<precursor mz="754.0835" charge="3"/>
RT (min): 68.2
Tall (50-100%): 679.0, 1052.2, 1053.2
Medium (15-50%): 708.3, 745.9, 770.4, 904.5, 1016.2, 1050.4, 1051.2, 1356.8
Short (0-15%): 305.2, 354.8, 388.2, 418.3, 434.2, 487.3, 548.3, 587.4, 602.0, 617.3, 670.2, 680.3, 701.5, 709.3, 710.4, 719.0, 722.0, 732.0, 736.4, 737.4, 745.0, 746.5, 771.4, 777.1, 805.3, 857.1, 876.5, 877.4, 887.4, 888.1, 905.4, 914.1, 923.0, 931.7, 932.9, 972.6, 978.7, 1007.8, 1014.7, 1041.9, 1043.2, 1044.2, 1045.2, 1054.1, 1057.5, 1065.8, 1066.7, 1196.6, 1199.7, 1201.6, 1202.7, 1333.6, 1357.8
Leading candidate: (+304.21)-ENC(+57.02)PVPGK(+304.21)PGEAVAAR, secure
Molecular formula: C85[13C]14H164N24[15N]4O29S | Calculated monoisotopic mass: 2259.2291 Da | Cleavages seen: 10 of 15 | Protein: Thymidine kinase, cytosolic (TK1, P04183) | Protein positions: 204-219 | Organism: Homo sapiens | Measured neutral mass: 2259.229 Da | Residues whose order the peaks leave open: P6-G7, P9-E11, A14-R16
Fragment matches: 434.2: b(1); 487.3: y(5); 548.3: b(2); 602.0: y(9)++; 679.0: y(11)++; 708.3: b(3); 709.3: b(3) isotope; 745.9: b(8)++; 770.4: y(8); 771.4: y(8) isotope; 777.1: y(13)++; 805.3: b(4); 857.1: y(14)++; 876.5: a(5); 887.4: b(11)++ or b(5)-NH3; 904.5: b(5); 905.4: b(5) isotope; 914.1: y(15)++ or b(12)-H2O++; 923.0: b(12)++; 972.6: b(13)++; 1202.7: y(9); 1356.8: y(11); 1357.8: y(11) isotope

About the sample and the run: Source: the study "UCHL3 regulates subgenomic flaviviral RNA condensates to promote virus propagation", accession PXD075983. The sample was obtained from Homo sapiens. Proteolysis was carried out with trypsin. Data were collected with CID fragmentation on Q Exactive HF. MS2 resolution: low (0.5 m/z tolerance).